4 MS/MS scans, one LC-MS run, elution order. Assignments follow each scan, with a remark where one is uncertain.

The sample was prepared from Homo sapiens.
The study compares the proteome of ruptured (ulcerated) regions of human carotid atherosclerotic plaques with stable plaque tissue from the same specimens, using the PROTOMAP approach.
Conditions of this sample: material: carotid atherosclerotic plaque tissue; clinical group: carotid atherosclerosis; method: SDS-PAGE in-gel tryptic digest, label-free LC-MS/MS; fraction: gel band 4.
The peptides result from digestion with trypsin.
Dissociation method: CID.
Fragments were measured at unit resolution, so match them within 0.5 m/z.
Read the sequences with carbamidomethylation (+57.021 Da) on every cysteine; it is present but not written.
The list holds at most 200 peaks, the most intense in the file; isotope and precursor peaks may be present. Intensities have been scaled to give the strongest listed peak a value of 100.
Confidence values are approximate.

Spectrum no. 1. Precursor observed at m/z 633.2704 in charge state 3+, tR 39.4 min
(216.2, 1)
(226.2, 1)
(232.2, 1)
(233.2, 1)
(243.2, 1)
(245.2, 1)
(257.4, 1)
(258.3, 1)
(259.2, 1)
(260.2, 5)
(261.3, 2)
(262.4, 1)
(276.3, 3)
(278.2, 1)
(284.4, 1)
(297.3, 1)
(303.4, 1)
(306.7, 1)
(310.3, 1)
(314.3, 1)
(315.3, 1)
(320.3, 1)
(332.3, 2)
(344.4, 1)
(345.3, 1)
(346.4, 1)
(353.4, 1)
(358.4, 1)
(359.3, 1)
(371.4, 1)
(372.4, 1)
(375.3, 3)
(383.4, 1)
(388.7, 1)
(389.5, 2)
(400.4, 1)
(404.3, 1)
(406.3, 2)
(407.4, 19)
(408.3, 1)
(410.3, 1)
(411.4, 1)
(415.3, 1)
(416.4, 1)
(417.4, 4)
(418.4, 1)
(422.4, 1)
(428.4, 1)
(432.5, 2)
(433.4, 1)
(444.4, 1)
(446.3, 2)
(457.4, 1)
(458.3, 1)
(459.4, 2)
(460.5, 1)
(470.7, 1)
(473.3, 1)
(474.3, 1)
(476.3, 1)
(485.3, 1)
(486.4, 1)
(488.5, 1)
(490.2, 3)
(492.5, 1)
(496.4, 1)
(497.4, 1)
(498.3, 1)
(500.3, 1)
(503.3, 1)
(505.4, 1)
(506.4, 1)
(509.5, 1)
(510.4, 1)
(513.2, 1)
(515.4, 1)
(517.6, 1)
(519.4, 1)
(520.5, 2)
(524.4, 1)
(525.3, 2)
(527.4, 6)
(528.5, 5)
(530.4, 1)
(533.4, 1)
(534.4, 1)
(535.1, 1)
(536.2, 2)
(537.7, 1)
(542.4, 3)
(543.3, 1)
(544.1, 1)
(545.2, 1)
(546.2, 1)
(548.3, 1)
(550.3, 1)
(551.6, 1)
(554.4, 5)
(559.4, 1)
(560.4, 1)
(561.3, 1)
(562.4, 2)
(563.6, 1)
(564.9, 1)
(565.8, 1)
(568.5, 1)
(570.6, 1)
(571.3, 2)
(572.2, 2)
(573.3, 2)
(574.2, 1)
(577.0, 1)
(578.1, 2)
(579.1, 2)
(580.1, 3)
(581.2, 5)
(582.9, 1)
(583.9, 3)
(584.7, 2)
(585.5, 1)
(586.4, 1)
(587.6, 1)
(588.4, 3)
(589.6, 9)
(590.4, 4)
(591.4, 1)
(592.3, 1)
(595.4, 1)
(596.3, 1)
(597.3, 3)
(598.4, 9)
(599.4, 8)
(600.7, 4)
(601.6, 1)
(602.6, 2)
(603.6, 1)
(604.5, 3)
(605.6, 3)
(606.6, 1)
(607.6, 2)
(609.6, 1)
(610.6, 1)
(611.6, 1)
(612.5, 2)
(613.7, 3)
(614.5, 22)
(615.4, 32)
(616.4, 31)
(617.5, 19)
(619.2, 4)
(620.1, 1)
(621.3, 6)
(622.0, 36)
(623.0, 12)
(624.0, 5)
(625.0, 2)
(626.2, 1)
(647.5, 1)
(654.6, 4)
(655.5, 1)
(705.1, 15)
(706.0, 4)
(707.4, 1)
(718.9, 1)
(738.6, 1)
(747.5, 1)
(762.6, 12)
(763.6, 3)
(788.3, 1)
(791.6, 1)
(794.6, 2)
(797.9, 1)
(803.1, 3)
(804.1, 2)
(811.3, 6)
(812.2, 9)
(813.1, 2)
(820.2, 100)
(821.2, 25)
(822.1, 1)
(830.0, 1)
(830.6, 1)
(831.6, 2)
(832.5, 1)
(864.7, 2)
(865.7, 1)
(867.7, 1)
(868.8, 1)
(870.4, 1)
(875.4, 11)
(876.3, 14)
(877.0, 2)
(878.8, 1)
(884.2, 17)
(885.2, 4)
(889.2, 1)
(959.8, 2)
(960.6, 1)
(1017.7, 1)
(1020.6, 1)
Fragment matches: 276.3 y2 +EK | 875.4 y6 | 820.2 y12^2 | 884.2 y13^2 +Q | 589.6 y13^3 | 260.2 b2 +MQ | 812.2 b12^2 | 876.3 b7 or b13^2
Leading candidate: MQEQEETM(ox)WRQEEK (0.90)
Protein match: Golgin subfamily A member 6-like protein 6 (GOLGA6L6, A8MZA4) | Position in protein: 637-650 | Precursor neutral mass: 1896.789 Da

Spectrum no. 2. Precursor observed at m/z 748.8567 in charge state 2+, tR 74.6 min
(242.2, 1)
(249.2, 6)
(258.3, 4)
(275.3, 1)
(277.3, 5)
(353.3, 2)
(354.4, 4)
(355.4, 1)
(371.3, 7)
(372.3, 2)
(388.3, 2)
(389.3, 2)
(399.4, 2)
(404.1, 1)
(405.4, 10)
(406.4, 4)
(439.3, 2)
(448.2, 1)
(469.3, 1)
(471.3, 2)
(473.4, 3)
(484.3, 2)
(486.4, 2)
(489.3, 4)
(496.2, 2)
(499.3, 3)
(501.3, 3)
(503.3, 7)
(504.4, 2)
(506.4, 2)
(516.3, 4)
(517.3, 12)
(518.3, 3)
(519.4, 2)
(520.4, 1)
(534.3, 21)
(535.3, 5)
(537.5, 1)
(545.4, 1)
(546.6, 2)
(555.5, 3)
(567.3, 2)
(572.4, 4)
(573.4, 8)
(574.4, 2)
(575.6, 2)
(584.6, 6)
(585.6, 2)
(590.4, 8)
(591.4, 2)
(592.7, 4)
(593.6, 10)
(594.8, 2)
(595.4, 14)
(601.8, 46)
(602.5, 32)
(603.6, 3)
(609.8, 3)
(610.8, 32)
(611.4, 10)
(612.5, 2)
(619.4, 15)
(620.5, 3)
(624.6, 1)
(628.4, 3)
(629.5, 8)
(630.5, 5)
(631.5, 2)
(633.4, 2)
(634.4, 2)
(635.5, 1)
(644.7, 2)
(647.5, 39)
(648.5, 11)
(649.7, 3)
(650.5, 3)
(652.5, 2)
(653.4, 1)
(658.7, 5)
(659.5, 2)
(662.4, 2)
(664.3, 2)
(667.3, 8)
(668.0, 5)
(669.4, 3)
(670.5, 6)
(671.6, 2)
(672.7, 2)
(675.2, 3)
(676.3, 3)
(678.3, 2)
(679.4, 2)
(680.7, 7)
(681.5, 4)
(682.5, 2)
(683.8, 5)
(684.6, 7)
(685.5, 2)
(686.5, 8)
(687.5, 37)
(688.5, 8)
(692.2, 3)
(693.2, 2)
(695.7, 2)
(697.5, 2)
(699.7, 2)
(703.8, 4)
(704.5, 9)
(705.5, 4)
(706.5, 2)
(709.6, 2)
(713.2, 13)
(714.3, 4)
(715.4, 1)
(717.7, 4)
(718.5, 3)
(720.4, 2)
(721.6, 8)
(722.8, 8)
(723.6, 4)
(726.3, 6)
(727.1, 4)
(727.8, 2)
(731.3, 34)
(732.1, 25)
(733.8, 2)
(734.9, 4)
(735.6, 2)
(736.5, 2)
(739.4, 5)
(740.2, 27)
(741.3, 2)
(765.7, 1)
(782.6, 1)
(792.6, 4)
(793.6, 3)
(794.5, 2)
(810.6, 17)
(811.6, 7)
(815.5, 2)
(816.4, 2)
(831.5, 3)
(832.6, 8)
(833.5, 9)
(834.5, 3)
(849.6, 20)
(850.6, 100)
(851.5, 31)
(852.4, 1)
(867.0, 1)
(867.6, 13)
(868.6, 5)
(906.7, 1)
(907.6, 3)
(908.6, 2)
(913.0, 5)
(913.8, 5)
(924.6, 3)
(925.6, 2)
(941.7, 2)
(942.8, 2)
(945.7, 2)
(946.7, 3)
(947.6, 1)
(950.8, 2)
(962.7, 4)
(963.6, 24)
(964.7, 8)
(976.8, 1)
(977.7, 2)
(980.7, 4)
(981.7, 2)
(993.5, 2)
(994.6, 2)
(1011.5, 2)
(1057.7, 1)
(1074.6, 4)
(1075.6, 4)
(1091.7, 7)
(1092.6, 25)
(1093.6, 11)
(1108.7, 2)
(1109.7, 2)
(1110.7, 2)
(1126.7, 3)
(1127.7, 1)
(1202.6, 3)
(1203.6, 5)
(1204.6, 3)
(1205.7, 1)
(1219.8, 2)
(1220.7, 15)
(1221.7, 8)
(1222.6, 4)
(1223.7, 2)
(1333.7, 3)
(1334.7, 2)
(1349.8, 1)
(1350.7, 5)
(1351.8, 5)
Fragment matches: 389.3 y3 +LEK | 648.5 y5 +KM | 850.6 y7 +AM | 963.6 y8 +L | 1092.6 y9 +E | 405.4 b3 +QEM(ox) | 534.3 b4 +E | 647.5 b5 +L | 371.3 y3-18 | 503.3 y4-17 | 832.6 y7-18 | 833.5 y7-17 | 1074.6 y9-18 | 516.3 b4-18 | 517.3 b4-17 | 831.5 b7-18 | 1203.6 b10-18 | 602.5 b10-18^2 | 1333.7 b11-17 | 506.4 a4 | 619.4 a5 | 611.4 b10^2 or y10-18^2 | 740.2 prec-18^2 | 406.4 b3+i | 504.4 y4-17+i | 518.3 b4-17+i | 535.3 b4+i | 834.5 y7-17+i | 851.5 y7+i | 964.7 y8+i | 1093.6 y9+i | 1334.7 b11-17+i
Leading candidate: QEM(ox)ELAMKMLEK (0.90)
Protein match: Protein RUFY3 (RUFY3, Q7L099) | Position in protein: 371-382 | Precursor neutral mass: 1495.699 Da

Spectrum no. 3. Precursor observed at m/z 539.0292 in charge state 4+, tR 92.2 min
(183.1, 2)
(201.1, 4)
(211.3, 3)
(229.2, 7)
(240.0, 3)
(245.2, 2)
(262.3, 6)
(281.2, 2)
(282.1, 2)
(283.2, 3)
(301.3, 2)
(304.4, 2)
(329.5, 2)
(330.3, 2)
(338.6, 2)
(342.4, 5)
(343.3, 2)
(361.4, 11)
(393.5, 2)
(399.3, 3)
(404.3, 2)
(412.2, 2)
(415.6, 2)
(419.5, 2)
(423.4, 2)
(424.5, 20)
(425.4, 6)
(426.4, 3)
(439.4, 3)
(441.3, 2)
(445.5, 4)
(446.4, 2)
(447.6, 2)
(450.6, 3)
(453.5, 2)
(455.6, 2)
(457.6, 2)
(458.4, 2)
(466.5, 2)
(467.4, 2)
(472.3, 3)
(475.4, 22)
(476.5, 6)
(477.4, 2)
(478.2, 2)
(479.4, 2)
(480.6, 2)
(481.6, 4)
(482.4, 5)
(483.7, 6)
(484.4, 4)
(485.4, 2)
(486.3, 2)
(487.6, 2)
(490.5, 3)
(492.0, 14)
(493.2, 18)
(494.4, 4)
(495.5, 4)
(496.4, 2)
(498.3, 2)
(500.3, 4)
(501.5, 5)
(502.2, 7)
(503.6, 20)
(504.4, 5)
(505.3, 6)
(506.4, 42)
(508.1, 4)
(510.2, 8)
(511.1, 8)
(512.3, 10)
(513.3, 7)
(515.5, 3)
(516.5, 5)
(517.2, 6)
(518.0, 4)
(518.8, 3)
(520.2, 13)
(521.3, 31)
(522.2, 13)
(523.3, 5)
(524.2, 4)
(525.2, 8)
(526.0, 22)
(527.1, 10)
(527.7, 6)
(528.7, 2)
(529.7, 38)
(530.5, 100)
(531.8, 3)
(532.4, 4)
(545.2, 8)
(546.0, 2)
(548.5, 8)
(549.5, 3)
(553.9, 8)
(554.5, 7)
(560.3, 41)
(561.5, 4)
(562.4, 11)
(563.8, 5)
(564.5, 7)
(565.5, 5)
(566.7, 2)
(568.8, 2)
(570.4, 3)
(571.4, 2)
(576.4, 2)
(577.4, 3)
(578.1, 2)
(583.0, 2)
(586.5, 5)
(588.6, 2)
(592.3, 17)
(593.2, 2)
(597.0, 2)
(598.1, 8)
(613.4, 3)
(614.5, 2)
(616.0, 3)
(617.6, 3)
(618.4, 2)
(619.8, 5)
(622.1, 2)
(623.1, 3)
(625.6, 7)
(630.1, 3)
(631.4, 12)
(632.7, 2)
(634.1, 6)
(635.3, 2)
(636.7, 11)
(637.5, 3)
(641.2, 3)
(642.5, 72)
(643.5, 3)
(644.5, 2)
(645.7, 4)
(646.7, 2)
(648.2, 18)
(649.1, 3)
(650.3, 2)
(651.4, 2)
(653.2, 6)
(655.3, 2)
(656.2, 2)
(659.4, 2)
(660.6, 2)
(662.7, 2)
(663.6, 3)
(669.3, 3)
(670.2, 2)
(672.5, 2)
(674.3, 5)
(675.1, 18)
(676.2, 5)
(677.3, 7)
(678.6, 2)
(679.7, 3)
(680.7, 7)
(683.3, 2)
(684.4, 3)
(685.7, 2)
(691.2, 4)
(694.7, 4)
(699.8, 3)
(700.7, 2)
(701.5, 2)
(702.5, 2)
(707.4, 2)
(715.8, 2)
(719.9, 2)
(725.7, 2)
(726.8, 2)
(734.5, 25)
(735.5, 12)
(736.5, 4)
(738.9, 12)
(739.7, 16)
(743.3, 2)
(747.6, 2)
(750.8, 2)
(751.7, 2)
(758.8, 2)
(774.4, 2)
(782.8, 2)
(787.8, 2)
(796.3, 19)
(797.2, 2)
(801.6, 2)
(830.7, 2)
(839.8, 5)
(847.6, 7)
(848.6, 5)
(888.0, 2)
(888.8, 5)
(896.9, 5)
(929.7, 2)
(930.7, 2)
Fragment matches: 475.4 y8^2 | 739.7 y13^2 | 796.3 y14^2 +L | 562.4 b5 | 529.7 b10^2 | 520.2 b10-18^2
Leading candidate: TFLEALPEGVFVFLNEGDR (0.60); or IPPYHYIHVLDQNSNVSR isolated at M+1 (0.20)
Precursor neutral mass: 2152.088 Da

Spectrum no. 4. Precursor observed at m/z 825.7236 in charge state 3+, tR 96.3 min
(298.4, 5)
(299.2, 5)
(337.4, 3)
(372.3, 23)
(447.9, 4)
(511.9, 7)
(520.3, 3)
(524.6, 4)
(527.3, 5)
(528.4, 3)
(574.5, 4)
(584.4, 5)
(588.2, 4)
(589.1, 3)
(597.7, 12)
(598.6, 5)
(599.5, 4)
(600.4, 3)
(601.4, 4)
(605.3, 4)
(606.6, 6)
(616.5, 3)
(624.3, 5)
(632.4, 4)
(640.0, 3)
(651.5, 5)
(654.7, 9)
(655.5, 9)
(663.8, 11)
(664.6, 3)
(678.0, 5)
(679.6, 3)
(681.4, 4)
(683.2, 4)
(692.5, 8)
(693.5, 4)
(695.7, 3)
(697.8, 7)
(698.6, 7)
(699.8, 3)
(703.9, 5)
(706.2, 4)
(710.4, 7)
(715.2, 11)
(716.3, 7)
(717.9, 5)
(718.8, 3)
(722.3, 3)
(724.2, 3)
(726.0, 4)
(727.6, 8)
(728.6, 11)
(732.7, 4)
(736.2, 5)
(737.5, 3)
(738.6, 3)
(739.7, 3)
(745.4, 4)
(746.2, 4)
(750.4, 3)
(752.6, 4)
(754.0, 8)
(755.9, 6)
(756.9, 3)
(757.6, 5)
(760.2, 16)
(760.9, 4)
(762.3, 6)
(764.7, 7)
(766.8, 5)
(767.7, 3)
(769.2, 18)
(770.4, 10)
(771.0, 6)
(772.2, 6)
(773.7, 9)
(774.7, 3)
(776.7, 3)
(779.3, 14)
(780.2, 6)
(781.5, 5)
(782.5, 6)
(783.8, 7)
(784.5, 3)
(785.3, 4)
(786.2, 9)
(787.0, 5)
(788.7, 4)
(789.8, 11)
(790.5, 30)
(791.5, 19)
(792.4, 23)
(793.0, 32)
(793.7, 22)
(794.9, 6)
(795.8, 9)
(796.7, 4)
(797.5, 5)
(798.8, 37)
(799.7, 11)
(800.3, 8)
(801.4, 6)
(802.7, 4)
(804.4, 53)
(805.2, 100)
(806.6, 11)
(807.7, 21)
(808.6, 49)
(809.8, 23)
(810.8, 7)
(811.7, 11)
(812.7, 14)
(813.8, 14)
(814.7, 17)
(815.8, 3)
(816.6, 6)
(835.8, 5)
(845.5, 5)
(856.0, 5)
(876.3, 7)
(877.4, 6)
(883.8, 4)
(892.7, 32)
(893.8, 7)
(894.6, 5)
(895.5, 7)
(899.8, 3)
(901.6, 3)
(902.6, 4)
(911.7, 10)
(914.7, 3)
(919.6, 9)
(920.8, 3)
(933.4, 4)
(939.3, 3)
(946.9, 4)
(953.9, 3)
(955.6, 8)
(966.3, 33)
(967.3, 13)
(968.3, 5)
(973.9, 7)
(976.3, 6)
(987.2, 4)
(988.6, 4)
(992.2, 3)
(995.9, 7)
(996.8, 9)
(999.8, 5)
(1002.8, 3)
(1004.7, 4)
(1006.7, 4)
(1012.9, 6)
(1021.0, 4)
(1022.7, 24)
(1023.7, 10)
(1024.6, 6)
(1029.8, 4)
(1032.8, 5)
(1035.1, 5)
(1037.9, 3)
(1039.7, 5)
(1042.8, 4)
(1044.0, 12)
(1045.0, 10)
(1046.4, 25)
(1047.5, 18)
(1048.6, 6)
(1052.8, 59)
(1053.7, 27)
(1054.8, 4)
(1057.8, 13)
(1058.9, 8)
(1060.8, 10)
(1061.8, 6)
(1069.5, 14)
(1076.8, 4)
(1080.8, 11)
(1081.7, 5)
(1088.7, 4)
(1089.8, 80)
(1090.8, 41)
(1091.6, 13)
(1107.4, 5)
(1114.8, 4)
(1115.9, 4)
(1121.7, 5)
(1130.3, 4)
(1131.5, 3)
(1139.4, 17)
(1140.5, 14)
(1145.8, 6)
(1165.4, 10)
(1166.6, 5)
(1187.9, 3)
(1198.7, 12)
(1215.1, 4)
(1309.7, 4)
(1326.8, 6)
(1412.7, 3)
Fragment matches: 372.3 y3 +PQK | 793.7 y7 | 1022.7 y10 +GAT | 1121.7 y11 +V | 715.2 y13^2 +M(ox)C | 779.3 y14^2 +Q | 892.7 y16^2 +NI | 966.3 y17^2 +F | 1046.4 y18^2 +C | 1089.8 y19^2 +S | 1139.4 y20^2 +V | 792.4 y21^3 +P | 298.4 b3 +TPV | 692.5 b6 +SCF | 806.6 b7 +N | 919.6 b8 +I | 1052.8 b19^2 | 1165.4 b21^2 +PQ | 693.5 b6+i | 920.8 b8+i | 1023.7 y10+i
Leading candidate: TPVSCFNIQM(ox)CVGATGHNIPQK (0.99)
Protein match: Integrin alpha-IIb (ITGA2B, P08514) | Position in protein: 511-532 | Precursor neutral mass: 2474.149 Da